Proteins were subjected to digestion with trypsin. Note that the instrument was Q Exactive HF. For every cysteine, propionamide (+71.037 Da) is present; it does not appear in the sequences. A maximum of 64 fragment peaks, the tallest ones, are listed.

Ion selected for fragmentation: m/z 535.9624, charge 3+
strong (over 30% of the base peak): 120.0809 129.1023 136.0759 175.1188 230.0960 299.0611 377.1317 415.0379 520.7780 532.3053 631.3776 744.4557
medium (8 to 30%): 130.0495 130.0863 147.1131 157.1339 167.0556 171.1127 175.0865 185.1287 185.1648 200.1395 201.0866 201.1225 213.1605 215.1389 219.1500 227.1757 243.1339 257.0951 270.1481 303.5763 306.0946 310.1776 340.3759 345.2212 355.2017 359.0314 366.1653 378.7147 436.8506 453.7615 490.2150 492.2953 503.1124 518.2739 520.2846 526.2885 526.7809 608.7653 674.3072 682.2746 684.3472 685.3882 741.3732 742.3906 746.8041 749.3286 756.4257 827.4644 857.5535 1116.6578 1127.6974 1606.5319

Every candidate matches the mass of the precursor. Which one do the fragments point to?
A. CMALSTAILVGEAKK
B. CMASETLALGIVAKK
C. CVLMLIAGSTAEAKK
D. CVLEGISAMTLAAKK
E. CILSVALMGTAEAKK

A, i.e. CMALSTAILVGEAKK.

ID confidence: 0.99
Ion assignments:
129.1023 y1-18
130.0863 y1-17
147.1131 y1
306.0946 b2
377.1317 b3
490.2150 b4
532.3053 y5
631.3776 y6
744.4557 y7
749.3286 b7
857.5535 y8
1116.6578 y11